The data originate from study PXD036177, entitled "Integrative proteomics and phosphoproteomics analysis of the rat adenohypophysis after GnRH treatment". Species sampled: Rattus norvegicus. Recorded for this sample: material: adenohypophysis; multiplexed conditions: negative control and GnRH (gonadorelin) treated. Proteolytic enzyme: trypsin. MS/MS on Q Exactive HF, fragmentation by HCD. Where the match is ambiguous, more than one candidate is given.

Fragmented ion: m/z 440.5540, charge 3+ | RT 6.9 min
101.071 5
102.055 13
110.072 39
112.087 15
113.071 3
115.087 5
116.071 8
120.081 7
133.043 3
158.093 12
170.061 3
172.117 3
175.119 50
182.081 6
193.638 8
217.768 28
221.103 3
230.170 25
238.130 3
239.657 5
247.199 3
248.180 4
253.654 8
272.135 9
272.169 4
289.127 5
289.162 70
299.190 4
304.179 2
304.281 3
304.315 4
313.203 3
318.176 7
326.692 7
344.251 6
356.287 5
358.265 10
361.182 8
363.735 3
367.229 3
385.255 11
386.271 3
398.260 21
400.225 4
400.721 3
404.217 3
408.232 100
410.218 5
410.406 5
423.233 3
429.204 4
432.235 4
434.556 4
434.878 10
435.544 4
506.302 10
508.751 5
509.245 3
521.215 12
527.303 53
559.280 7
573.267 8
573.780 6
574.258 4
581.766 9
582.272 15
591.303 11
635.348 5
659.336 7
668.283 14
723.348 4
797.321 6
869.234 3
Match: (+229.16)-RHEFC(+57.02)GER
How sure: 99%
Mods: a TMT 6/10/11-plex tag on the N-terminus and carbamidomethylation on C5
Bond coverage: 7 of 7
From protein: Septin-10 (Septin10, Q5PQK1)
Position in protein: 329-336
Taxon: Rattus norvegicus
Residues the ladder does not order: none
Matched peaks: 175.119 y1, 361.182 y3, 521.215 y4, 668.283 y5, 797.321 y6, 386.271 b1, 193.638 b1^2+, 326.692 b3^2+, 400.225 b4^2+, 508.751 b6^2+, 573.267 b7^2+, 158.093 y1-17, 506.302 b2-17, 253.654 b2-17^2+, 635.348 b3-17, 318.176 b3-17^2+, 434.556 parent-18^3+, 434.878 parent-17^3+, 102.055 imm E, 110.072 imm H, 112.087 imm R-17, 120.081 imm F, 133.043 imm C(cam), 230.170 intact tag